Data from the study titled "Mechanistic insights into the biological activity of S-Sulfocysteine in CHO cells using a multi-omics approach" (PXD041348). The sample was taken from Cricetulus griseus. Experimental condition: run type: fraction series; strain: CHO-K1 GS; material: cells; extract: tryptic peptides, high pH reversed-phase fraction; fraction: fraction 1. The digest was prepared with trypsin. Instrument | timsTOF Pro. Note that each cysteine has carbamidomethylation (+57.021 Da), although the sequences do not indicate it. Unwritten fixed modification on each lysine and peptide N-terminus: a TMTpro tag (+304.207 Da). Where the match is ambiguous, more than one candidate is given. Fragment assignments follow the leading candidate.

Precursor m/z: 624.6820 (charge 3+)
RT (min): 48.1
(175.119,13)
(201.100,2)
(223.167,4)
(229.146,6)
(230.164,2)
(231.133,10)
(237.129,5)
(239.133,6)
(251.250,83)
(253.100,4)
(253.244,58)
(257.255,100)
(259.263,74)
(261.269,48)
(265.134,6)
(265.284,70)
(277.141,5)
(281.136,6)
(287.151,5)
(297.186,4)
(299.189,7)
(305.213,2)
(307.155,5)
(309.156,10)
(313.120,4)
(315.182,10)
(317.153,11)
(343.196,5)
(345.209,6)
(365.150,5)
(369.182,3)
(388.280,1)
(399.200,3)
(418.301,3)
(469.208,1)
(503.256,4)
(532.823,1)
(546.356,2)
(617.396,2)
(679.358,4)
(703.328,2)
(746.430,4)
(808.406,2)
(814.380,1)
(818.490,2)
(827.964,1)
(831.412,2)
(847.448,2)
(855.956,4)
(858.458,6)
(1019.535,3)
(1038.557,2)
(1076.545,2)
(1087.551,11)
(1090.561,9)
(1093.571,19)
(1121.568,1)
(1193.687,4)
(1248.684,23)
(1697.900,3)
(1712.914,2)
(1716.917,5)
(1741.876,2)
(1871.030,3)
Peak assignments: 175.119 [y1] | 532.823 [y7(2+)] | 1193.687 [y8] | 679.358 [b4] | 808.406 [b5] | 1697.900 [b11] | 305.213 [cleaved tag]
Sequence: TTGDETGAKVER
Probability: 0.90
Chemical formula: C66[13C]14H136N18[15N]4O28; Explained intensity: 4%; Cleavages seen: 3 of 11; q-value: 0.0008; Observed mass: 1871.024 Da; Order not fixed by the main ion series: T1-D4, T6-E11